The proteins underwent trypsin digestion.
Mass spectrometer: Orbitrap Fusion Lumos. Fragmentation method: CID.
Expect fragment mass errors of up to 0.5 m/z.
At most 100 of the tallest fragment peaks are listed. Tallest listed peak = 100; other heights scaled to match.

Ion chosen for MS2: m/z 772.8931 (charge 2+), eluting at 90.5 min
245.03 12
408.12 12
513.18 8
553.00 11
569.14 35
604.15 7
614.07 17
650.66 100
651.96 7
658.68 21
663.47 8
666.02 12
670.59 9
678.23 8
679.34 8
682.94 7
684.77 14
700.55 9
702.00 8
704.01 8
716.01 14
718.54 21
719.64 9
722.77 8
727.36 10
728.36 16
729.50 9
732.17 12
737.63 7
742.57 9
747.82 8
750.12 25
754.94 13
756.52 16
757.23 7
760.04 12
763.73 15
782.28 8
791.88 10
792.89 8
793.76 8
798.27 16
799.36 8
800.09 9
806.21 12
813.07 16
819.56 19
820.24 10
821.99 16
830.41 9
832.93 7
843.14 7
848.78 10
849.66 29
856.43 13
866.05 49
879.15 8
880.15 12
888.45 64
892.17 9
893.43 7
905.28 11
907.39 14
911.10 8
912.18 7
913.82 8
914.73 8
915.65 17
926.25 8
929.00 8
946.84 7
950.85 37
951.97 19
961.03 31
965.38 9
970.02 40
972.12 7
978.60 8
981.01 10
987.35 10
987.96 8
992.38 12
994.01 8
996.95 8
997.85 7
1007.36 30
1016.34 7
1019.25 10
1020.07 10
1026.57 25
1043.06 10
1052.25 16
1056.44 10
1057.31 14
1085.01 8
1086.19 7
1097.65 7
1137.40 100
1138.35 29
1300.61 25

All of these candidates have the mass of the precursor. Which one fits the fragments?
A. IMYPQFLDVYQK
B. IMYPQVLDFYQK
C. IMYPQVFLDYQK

Option C. Matched ions (b and y): 10 for A, 11 for B and 14 for C.

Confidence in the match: 98%
Annotation: b2 (245.03) | b3 (408.12) | y4 (553.00) | y9^2+ (569.14) | y10^2+ (650.66) | y5 (666.02) | b6 (732.17) | prec-H2O^2+ (763.73) | b7 (879.15) | b8 (992.38) | y9 (1137.40) | y9 13C (1138.35) | y10 (1300.61)